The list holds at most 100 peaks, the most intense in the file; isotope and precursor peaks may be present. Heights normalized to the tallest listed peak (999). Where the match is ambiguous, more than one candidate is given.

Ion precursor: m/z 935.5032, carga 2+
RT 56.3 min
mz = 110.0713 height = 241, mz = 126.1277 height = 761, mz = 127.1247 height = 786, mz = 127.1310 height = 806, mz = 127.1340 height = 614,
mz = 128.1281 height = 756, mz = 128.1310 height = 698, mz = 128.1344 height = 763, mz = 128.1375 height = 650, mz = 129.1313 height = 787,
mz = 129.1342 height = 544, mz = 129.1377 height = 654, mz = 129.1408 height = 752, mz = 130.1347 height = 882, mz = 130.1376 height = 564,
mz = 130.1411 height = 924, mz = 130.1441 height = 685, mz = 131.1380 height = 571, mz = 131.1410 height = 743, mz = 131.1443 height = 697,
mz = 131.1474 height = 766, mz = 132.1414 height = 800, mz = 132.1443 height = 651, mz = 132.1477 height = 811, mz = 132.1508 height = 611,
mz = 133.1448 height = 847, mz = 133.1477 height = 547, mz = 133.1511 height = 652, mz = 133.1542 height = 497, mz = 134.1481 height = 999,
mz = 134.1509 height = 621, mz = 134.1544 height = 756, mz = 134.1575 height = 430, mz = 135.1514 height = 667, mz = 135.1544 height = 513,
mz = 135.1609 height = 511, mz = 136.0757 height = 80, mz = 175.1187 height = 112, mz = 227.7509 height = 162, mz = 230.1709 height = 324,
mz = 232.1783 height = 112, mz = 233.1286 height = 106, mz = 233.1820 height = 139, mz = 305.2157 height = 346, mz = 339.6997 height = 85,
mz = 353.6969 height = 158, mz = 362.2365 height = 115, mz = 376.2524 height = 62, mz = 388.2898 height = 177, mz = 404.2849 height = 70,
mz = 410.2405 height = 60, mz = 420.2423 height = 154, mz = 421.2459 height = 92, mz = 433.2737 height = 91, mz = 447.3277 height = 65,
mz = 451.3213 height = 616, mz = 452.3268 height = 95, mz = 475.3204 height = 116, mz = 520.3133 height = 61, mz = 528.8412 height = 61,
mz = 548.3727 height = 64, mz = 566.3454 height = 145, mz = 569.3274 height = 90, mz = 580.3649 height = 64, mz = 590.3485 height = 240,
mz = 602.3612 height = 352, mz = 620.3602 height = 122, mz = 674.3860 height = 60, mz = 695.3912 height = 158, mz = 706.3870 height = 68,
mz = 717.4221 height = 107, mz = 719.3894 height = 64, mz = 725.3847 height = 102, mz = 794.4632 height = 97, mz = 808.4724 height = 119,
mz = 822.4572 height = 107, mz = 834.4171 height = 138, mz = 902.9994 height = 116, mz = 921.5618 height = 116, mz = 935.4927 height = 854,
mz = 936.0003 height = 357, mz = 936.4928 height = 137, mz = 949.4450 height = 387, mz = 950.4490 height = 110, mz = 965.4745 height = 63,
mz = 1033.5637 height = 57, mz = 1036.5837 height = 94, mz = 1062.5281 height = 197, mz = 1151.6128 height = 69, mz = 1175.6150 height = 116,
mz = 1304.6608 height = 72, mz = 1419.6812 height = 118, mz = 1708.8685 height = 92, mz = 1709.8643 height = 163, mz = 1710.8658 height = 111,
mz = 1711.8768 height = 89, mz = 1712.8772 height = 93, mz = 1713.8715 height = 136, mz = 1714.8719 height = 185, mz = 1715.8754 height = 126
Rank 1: [+304.2071]-GIDEDDLLEDK[+304.2071], 99%
Modifications: a TMTpro tag on the N-terminus and a TMTpro tag on K11 | Mass error: +2.9 ppm | Intensity explained: 82% | Backbone bonds with an ion: 10 of 10 | From protein: Transcription initiation protein SPT3 homolog (SUPT3H, O75486) | Taxon: Homo sapiens | Stretches of unproven order: none
Fragment ions: reporter ion 126.13, reporter ion 127.12, reporter ion 127.13, reporter ion 127.13, reporter ion 128.13, reporter ion 128.13, reporter ion 128.13, reporter ion 128.14, reporter ion 129.13, reporter ion 129.13, reporter ion 129.14, reporter ion 129.14, reporter ion 130.13, reporter ion 130.14, reporter ion 130.14, reporter ion 130.14, reporter ion 131.14, reporter ion 131.14, reporter ion 131.14, reporter ion 131.15, reporter ion 132.14, reporter ion 132.14, reporter ion 132.15, reporter ion 132.15, reporter ion 133.14, reporter ion 133.15, reporter ion 133.15, reporter ion 133.15, reporter ion 134.15, reporter ion 134.15, reporter ion 134.15, reporter ion 134.16, reporter ion 135.15, reporter ion 135.15, reporter ion 135.16, cleaved tag 305.22, b1 362.24, a2 447.33, y1 451.32, y1 13C 452.33, b2 475.32, y2 566.35, b3 590.35, y3 695.39, b4 719.39, y4 808.47, b5 834.42, y5 921.56, b6 949.45, b6 13C 950.45, y6 1036.58, b7 1062.53, y7 1151.61, b8 1175.62, b9 1304.66, b10 1419.68

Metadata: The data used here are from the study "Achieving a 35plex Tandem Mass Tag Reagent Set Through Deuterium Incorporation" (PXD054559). Species: Homo sapiens. enzyme=trypsin. Fragment ions were generated by HCD.